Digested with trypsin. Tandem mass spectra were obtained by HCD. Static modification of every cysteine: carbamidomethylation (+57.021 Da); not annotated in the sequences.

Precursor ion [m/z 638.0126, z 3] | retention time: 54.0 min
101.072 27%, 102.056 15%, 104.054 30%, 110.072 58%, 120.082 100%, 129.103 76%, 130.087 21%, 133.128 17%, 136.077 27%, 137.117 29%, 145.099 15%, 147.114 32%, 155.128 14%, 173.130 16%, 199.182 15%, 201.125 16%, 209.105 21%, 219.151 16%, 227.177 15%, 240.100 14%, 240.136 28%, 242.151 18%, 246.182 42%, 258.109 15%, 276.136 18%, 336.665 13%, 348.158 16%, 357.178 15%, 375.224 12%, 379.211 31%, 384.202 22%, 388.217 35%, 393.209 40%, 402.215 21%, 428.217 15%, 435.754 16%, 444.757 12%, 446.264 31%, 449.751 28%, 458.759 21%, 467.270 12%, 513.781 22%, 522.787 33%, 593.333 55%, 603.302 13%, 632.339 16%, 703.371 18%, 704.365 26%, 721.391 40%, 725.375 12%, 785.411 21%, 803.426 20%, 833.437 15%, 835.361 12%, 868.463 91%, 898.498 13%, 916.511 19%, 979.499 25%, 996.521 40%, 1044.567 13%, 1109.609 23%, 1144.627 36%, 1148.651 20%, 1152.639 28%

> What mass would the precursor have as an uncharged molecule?
Applying (m/z − 1.00728) × 3 yields 1911.016 Da.

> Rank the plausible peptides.
EKHAHSILQFQFAEVK (prob. 99%)

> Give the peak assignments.
| m/z | ion |
|---|---|
| 120.082 | F immonium |
| 868.463 | y7 |
| 129.103 | y1-H2O |
| 110.072 | H immonium |
| 593.333 | y5 |
| 246.182 | y2 |
| 393.209 | b7-H2O++ |
| 996.521 | y8 |
| 721.391 | y6 |
| 522.787 | b9++ |
| 147.114 | y1 |
| 446.264 | y4 |
| 240.136 | b2-H2O |
| 449.751 | b8-H2O++ |
| 101.072 | Q immonium |
| 704.365 | y6-NH3 |
| 979.499 | y8-NH3 |
| 1109.609 | y9 |
| 513.781 | b9-H2O++ |
| 209.105 | int(HA) |
| 458.759 | b8++ |
| 785.411 | b7-H2O |
| 402.215 | b7++ |
| 130.087 | y1-NH3 |
| 803.426 | b7 |
| 916.511 | b8 |
| 242.151 | int(LQ) |
| 276.136 | int(QF) |
| 632.339 | precursor-NH3+++ |
| 201.125 | int(SI) |
| 173.130 | int(SI-CO) |
| 348.158 | int(FAE) |
| 227.177 | int(IL) |
| 199.182 | int(IL-CO) |
| 102.056 | a1 |
| 336.665 | b6-H2O++ |
| 1044.567 | b9 |
| 603.302 | b5 |
| 898.498 | b8-H2O |
| 725.375 | b12-NH3++ |
| 375.224 | y3 |

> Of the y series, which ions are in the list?
y1, y2, y3, y4, y5, y6, y7, y8 and y9.

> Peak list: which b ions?
b5, b7, b8 and b9.

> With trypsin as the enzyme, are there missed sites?
1 found, after K2.

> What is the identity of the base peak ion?
For m/z 120.082, the assignment is F immonium: the immonium ion of phenylalanine.